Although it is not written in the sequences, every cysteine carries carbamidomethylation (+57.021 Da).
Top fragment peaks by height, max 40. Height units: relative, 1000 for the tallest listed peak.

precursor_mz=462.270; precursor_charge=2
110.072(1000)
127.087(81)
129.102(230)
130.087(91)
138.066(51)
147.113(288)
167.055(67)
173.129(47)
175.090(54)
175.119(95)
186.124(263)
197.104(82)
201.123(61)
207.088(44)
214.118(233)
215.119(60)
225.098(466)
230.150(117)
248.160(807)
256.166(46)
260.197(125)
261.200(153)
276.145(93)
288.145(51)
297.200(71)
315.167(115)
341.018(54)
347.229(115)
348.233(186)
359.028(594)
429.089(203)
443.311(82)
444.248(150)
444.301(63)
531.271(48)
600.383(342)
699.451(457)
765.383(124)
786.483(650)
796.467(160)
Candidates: {"HSVGPSLVK": "98%"}
Mods: none
Chemical formula: C41H70N12O12
Calculated mass: 922.5236 Da
Order not fixed by the main ion series: G4-V8
Peak identities: 147.113 (y1), 600.383 (y6), 699.451 (y7), 786.483 (y8), 225.098 (b2), 129.102 (y1-H2O), 130.087 (y1-NH3), 207.088 (b2-H2O), 197.104 (a2), 110.072 (H immonium)

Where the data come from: Organism of origin: Homo sapiens. Conditions of this sample: strain: HEK293T; material: cells; method: Q Exactive, data-dependent MS/MS. Fragmentation was carried out by HCD.